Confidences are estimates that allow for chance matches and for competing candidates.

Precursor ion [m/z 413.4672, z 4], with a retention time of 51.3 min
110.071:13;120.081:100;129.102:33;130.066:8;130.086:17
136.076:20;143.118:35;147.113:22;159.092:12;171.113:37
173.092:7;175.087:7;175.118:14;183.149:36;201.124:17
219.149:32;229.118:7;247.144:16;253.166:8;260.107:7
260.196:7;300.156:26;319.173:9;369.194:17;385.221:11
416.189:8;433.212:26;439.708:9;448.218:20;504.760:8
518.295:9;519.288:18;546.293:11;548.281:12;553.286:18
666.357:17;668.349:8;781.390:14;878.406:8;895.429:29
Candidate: FVEGLPINDFSREK
Confidence: almost certain
Also possible: none found
Formula: C75H115N19O23
Share of listed intensity explained: 75%
Bonds covered: 9 of 13
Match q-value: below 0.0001
Observed mass: 1649.840 Da
Order not fixed by the main ion series: F1-V2, E3-G4, S11-E13
Annotated peaks:
* 120.081 = imm(F)
* 129.102 = y1-18
* 130.066 = y2-17^2+
* 130.086 = y1-17
* 143.118 = internal-GL-28
* 147.113 = y1
* 171.113 = internal-GL
* 201.124 = internal-VE-28
* 219.149 = a2
* 229.118 = internal-VE
* 247.144 = b2
* 300.156 = internal-EGL
* 369.194 = y9^3+
* 433.212 = b4
* 439.708 = y7-17^2+
* 448.218 = y7^2+
* 504.760 = y8^2+
* 518.295 = a5
* 519.288 = y4
* 546.293 = b5
* 553.286 = y9^2+
* 666.357 = y5
* 781.390 = y6
* 878.406 = y7-17
* 895.429 = y7

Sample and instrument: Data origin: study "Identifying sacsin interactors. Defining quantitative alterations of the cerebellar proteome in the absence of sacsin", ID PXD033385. Species in the dataset: Homo sapiens and Mus musculus. Sample details: strain: C57BL/6; material: cerebellum; genotype: Sacs knockout; extract: whole tissue lysate (8 M urea); method: Orbitrap Exploris 480. Proteins were cut into peptides with trypsin. Fragmentation was carried out by HCD.